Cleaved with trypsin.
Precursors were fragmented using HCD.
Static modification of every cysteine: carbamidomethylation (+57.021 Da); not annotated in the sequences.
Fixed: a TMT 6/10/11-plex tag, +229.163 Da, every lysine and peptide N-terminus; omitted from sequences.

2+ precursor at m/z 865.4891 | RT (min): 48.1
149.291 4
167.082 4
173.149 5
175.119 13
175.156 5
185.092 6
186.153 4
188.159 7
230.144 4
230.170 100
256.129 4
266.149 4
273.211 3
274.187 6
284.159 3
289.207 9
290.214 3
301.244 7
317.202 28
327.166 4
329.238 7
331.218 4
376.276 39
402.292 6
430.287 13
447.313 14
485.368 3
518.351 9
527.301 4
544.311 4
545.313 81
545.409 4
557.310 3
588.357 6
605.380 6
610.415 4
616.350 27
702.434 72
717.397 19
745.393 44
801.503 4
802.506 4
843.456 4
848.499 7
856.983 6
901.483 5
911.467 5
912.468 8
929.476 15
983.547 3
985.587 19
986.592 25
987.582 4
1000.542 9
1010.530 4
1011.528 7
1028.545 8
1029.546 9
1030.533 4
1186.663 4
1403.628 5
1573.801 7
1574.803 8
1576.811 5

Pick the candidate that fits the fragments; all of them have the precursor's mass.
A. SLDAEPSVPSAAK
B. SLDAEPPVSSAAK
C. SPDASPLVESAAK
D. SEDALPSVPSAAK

Answer: A

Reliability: very high, 99%
Fragment assignments: {"167.082": "PS-18 internal", "185.092": "PS internal", "230.170": "intact tag", "256.129": "PSA internal", "266.149": "PSV-18 internal", "284.159": "PSV internal", "289.207": "a1", "317.202": "b1", "327.166": "PSAA internal", "376.276": "y1", "402.292": "a2", "430.287": "b2", "447.313": "y2", "518.351": "y3", "527.301": "b3-18", "545.313": "b3", "588.357": "y4-17", "605.380": "y4", "616.350": "b4", "702.434": "y5", "717.397": "a5", "745.393": "b5", "801.503": "y6", "856.983": "p-17(2+)", "901.483": "a7", "911.467": "b7-18", "929.476": "b7", "985.587": "y8", "1010.530": "b8-18", "1028.545": "b8", "1029.546": "b8 13C"}